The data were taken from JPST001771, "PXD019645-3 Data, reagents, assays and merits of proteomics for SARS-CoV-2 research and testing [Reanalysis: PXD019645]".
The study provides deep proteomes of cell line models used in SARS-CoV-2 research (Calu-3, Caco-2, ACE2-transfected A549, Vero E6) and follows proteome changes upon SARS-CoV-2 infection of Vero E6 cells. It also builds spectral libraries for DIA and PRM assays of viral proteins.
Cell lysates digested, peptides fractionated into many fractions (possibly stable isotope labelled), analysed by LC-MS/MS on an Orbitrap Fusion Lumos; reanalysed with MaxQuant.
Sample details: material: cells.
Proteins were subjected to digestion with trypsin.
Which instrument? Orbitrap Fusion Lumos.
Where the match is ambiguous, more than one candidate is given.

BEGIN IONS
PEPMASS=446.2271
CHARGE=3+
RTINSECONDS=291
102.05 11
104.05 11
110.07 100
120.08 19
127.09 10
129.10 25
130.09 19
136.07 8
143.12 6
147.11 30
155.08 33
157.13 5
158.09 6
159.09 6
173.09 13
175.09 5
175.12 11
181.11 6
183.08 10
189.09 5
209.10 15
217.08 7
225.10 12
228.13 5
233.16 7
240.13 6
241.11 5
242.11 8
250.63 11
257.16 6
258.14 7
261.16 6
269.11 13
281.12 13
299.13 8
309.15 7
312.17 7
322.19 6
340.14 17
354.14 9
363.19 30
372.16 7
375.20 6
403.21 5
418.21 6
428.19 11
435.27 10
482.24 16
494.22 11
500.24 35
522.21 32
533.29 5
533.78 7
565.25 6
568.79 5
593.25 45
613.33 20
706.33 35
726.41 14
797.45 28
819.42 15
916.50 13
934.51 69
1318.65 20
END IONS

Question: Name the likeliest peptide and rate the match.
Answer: EAAMHALLHSEK - secure, 99%

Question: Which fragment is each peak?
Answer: 147.11 y1 +K, 363.19 y3 +SE, 500.24 y4 +H, 250.63 y4²⁺, 613.33 y5 +L, 726.41 y6 +L, 797.45 y7 +A, 934.51 y8 +H, 568.79 y10²⁺ +AM, 403.21 y11³⁺ +A, 129.10 y1-H2O, 130.09 y1-NH3, 258.14 y2-H2O, 482.24 y4-H2O, 242.11 y4-NH3²⁺, 916.50 y8-H2O, 183.08 b2-H2O, 522.21 b5-H2O, 593.25 b6-H2O, 706.33 b7-H2O, 819.42 b8-H2O, 102.05 a1, 173.09 a2, 181.11 internal-HA-CO, 189.09 internal-SE-CO, 209.10 internal-HA, 217.08 internal-SE, 225.10 internal-HS, 269.11 internal-MH, 322.19 internal-HAL, 340.14 internal-AMH, 435.27 internal-HALL, 104.05 Imm-M, 110.07 Imm-H